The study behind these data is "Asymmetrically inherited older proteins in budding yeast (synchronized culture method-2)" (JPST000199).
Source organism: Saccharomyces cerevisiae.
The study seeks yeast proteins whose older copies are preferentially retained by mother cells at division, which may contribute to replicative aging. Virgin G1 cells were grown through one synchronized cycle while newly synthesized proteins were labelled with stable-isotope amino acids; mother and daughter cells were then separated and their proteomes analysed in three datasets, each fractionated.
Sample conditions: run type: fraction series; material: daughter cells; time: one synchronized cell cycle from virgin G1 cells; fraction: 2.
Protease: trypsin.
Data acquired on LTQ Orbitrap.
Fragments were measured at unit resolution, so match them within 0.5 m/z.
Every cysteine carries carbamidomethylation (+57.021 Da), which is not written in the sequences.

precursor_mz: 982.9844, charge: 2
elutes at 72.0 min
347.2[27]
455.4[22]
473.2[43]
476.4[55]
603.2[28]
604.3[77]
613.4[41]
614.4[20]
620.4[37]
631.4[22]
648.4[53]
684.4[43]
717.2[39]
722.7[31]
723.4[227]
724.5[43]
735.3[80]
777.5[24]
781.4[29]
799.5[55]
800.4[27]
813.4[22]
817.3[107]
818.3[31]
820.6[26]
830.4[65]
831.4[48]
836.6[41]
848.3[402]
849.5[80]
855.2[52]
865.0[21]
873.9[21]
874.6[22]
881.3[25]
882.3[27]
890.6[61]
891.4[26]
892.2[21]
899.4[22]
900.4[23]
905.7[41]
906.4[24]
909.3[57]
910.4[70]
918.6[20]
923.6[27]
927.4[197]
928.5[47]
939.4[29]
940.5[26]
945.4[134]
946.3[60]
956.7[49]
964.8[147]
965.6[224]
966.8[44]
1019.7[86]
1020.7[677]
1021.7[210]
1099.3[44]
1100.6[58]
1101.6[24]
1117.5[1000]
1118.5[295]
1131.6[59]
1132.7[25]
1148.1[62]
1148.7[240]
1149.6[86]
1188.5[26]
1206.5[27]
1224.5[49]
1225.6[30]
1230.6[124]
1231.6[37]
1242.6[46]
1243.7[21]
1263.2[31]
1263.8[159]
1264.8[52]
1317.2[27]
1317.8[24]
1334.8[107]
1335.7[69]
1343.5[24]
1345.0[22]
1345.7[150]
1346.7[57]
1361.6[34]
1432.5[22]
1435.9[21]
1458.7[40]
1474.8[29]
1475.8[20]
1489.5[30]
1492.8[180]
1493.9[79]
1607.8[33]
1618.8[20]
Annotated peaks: y6+ at 723.4, y7+ +I at 836.6, y8+ +S at 923.6, y9+ +P at 1020.7, y10+ +Q at 1148.7, y11+ +D at 1263.8, y12+ +A at 1334.8, y14+ +GT at 1492.8, y15+ +D at 1607.8, b5+ at 473.2, b7+ +GT at 631.4, b9+ +AD at 817.3, b10+ +Q at 945.4, b13+ +PSI at 1242.6, y10-NH3+ at 1131.6, y14-H2O+ at 1474.8, b8-H2O+ at 684.4, b10-H2O+ at 927.4, b13-H2O+ at 1224.5, a7+ at 603.2, y6+ 13C at 724.5, b9+ 13C at 818.3, b10+ 13C at 946.3, y9+ 13C at 1021.7, y10-NH3+ 13C at 1132.7, y10+ 13C at 1149.6, b13+ 13C at 1243.7, y11+ 13C at 1264.8, y12+ 13C at 1335.7, y14+ 13C at 1493.9
Candidate sequences:
1) GQATDGTADQPSILQEATR[Label:13C(6)]: 99%
Modifications: a heavy SILAC label on R19
Error: +0.0 ppm
Share of listed intensity explained: 40%
Bonds covered: 9 of 18
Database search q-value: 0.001
Precursor neutral mass: 1963.954 Da